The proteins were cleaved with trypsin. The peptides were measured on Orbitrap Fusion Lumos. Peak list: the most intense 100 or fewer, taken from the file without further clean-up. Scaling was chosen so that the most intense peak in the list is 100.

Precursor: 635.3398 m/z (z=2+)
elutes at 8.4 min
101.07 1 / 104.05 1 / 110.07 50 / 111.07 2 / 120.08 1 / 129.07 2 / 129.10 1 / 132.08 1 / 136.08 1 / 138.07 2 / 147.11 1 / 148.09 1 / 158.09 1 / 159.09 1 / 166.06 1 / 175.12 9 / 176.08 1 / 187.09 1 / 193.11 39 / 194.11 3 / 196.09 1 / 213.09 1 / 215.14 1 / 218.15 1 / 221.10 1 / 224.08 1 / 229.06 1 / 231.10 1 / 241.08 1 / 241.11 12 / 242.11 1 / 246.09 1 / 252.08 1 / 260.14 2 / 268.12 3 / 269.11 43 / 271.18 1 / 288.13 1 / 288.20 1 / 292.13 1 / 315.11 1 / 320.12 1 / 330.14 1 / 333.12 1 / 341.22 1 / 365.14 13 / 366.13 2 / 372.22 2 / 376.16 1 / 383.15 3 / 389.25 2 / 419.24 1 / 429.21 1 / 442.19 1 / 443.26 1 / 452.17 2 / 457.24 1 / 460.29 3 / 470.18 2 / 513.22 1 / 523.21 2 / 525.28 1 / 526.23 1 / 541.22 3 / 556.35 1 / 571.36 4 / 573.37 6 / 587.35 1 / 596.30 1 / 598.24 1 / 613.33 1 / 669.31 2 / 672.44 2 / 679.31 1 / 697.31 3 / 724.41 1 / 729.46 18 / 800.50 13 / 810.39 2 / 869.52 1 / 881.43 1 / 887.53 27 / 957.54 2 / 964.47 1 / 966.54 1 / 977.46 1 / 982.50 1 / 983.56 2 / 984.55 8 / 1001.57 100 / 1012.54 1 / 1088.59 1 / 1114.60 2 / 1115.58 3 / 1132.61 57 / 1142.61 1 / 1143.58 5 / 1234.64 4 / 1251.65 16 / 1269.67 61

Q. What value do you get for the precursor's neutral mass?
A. Using (m/z − 1.00728) × 2, the mass is 1268.665 Da.

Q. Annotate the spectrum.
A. 175.12 -> y1; 288.20 -> y2; 389.25 -> y3; 460.29 -> y4; 573.37 -> y5; 672.44 -> y6; 729.46 -> y7; 800.50 -> y8; 887.53 -> y9; 1001.57 -> y10; 1132.61 -> y11; 269.11 -> b2; 383.15 -> b3; 470.18 -> b4; 541.22 -> b5; 598.24 -> b6; 697.31 -> b7; 810.39 -> b8; 881.43 -> b9; 158.09 -> y1-NH3; 271.18 -> y2-NH3; 372.22 -> y3-NH3; 443.26 -> y4-NH3; 556.35 -> y5-NH3; 869.52 -> y9-H2O; 983.56 -> y10-H2O; 984.55 -> y10-NH3; 1114.60 -> y11-H2O; 1115.58 -> y11-NH3; 365.14 -> b3-H2O; 452.17 -> b4-H2O; 523.21 -> b5-H2O; 964.47 -> b10-H2O; 241.11 -> a2; 442.19 -> a4; 513.22 -> a5; 669.31 -> a7; 1269.67 -> precursor; 101.07 -> internal AG-CO; 129.07 -> internal AG; 215.14 -> internal TL; 246.09 -> internal MN; 315.11 -> internal MNS-H2O; 330.14 -> internal NSAG; 333.12 -> internal MNS; 341.22 -> internal AGVL; 104.05 -> imm M; 110.07 -> imm H; 111.07 -> imm H M+1; 242.11 -> a2 M+1

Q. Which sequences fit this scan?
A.
* HMNSAGVLATLR (high)

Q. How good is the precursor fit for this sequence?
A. Referenced to the computed m/z of 635.3402, the error is -0.7 ppm.